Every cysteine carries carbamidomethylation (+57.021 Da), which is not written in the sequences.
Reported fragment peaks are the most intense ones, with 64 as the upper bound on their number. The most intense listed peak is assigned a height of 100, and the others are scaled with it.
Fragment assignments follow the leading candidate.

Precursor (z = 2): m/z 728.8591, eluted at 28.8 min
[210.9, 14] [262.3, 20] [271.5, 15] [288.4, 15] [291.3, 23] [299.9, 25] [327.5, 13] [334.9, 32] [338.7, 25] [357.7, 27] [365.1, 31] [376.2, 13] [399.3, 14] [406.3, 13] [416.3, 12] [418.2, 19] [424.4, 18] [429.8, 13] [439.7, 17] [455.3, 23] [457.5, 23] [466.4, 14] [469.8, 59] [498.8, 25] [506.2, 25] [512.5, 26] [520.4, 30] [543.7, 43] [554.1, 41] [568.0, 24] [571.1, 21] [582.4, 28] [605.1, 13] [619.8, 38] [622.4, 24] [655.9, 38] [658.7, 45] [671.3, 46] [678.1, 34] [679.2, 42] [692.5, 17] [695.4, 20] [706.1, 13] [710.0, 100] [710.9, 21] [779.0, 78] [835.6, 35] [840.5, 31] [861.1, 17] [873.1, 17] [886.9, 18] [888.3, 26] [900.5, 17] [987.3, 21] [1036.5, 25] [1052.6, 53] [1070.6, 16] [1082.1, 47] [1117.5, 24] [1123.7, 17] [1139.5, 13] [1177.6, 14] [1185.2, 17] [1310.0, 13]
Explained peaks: 506.2 = y4+; 605.1 = y5+ +V; 779.0 = y7+ +SS; 1185.2 = y11+; 678.1 = b7+; 1082.1 = b11+
Best candidate: SAIDAGYSSVMIDK, probability 0.99
Precursor error: +8.3 ppm | Backbone bonds with an ion: 5 of 13 | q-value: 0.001 | Source protein: Fructose-bisphosphate aldolase (C8U37_11733, A0A2T5IF45) | Taxon: Trichococcus patagoniensis | Precursor neutral mass: 1455.704 Da | Residues the ladder does not order: S1-I3, D4-Y7, I12-K14

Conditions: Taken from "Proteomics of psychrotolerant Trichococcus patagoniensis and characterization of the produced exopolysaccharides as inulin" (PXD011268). Organism(s): Trichococcus patagoniensis. Conditions of this sample: strain: DSM 18806T; material: cells; treatment: growth at 0 °C; extract: French press lysate, in-gel tryptic digest; fraction: gel slice c. Protease for the digest: trypsin. Mass spectrometer LTQ Orbitrap, fragmentation CID. Fragment m/z values are accurate only to about 0.5.